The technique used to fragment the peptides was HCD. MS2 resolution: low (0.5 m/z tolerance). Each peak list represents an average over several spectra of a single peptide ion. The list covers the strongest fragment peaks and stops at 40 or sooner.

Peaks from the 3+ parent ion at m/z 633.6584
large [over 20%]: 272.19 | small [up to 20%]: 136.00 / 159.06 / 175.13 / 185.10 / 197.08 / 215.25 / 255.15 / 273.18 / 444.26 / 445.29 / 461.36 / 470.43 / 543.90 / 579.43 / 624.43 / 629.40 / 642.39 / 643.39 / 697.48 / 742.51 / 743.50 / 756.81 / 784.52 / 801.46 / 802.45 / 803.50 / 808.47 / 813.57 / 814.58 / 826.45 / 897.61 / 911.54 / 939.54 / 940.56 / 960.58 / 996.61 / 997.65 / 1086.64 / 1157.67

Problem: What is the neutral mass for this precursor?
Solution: Result 1897.953 Da; calc: (m/z − 1.00728) × 3.

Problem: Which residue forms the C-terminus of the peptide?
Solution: Arginine [R].

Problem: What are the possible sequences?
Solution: GRDDPTPSLFALELDPR
Confidence in the match: 99%

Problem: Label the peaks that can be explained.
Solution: 175.13: y(1), 197.08: b(2)-NH3, 255.15: y(2)-NH3, 272.19: y(2), 444.26: b(4), 445.29: b(4) isotope, 461.36: b(9)-H2O^2+, 470.43: b(9)^2+, 543.90: b(10)^2+, 579.43: b(11)^2+, 624.43: b(6)-H2O, 629.40: y(5), 642.39: b(6), 643.39: b(6) isotope, 742.51: y(6), 743.50: y(6) isotope, 808.47: b(8)-H2O, 813.57: y(7), 826.45: b(8), 911.54: a(9), 939.54: b(9), 940.56: b(9) isotope, 960.58: y(8), 1086.64: b(10), 1157.67: b(11)

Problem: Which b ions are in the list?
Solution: b4, b6, b8, b9, b10 and b11.

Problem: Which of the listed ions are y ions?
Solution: y1, y2, y5, y6, y7 and y8.